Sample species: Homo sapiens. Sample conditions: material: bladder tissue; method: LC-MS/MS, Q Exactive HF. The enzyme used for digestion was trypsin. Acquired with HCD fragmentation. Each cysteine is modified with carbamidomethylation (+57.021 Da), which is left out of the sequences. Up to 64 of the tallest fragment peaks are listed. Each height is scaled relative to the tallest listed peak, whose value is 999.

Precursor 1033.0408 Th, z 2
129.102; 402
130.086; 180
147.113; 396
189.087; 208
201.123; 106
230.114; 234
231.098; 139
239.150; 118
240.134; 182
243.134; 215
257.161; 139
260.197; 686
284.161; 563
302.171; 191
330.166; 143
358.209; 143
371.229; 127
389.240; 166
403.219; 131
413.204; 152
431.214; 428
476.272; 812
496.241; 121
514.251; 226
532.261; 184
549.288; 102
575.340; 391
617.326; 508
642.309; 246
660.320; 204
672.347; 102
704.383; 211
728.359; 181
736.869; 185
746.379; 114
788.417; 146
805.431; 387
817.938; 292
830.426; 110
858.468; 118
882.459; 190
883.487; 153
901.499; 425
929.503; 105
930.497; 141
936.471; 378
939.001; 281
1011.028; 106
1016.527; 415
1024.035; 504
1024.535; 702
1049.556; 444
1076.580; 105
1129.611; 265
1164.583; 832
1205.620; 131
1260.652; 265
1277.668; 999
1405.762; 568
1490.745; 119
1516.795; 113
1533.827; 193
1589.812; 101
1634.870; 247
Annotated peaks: 147.113 is y1 +K | 260.197 is y2 +L | 389.240 is y3 +E | 476.272 is y4 +S | 575.340 is y5 +V | 704.383 is y6 +E | 805.431 is y7 +T | 936.471 is y8 +M | 1049.556 is y9 +L | 1164.583 is y10 +D | 1277.668 is y11 +L | 1405.762 is y12 +K | 1533.827 is y13 +Q | 1634.870 is y14 +T | 817.938 is y14²⁺ | 882.459 is y15²⁺ +E | 939.001 is y16²⁺ +L | 189.087 is b2 +TS | 302.171 is b3 +L | 431.214 is b4 +E | 532.261 is b5 +T | 660.320 is b6 +Q | 788.417 is b7 +K | 901.499 is b8 +L | 1016.527 is b9 +D | 1129.611 is b10 +L | 1260.652 is b11 +M | 1490.745 is b13 +TE | 1589.812 is b14 +V | 129.102 is y1-H2O | 130.086 is y1-NH3 | 371.229 is y3-H2O | 1516.795 is y13-NH3 | 284.161 is b3-H2O | 413.204 is b4-H2O | 514.251 is b5-H2O | 642.309 is b6-H2O | 883.487 is b8-H2O | 672.347 is b12-H2O²⁺ | 736.869 is b13-H2O²⁺ | 403.219 is a4 | 1024.035 is precursor-H2O²⁺ | 1024.535 is precursor-NH3²⁺ | 201.123 is internal SL | 230.114 is internal TQ | 231.098 is internal ET | 243.134 is internal LE | 257.161 is internal QK | 330.166 is internal SLE | 358.209 is internal TQK
Peptide call: TSLETQKLDLMTEVSELK
Assignment confidence: 0.99
Modifications: none
Elemental formula: C88H153N21O33S
Monoisotopic mass: 2064.0660 Da
Cleavages seen: 16 of 17
Protein: Liprin-beta-2 (PPFIBP2, Q8ND30)
Residues: 168-185
Neutral mass: 2064.067 Da
Stretches of unproven order: T1-S2